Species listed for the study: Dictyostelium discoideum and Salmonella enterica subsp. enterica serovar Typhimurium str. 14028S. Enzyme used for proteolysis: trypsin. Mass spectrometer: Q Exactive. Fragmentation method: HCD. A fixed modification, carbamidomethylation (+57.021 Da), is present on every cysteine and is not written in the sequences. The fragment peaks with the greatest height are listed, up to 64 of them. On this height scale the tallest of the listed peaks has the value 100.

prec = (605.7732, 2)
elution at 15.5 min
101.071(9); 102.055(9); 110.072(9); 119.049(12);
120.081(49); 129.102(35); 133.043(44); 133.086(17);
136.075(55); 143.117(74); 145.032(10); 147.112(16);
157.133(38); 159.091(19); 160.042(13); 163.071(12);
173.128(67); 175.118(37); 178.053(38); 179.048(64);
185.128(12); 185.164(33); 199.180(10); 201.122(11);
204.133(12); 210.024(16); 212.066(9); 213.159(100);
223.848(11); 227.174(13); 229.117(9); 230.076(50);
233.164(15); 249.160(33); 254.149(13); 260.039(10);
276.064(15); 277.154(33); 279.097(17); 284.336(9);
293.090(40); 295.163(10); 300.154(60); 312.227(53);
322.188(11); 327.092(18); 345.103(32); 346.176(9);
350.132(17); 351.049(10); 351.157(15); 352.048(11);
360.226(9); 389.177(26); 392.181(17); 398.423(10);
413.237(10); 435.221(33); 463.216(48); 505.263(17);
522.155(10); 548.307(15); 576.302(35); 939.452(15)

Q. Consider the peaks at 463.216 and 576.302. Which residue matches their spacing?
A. It works out to 113.086, which fits leucine or isoleucine (L/I) (residue mass 113.084).

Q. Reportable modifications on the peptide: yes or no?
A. No, none to report.

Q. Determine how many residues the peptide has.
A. Peptide length = 10 residues.

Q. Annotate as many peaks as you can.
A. 133.043 -> imm(C(cam)), 136.075 -> imm(Y), 157.133 -> a2, 179.048 -> y1, 185.128 -> b2, 276.064 -> y2-NH3, 293.090 -> y2, 300.154 -> b3, 350.132 -> int. ADY, 392.181 -> int. DYL, 435.221 -> a4, 463.216 -> b4, 505.263 -> int. DYLI, 522.155 -> y4, 548.307 -> a5, 576.302 -> b5

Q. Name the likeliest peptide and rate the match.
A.
#1 LADYLIDNNC 99%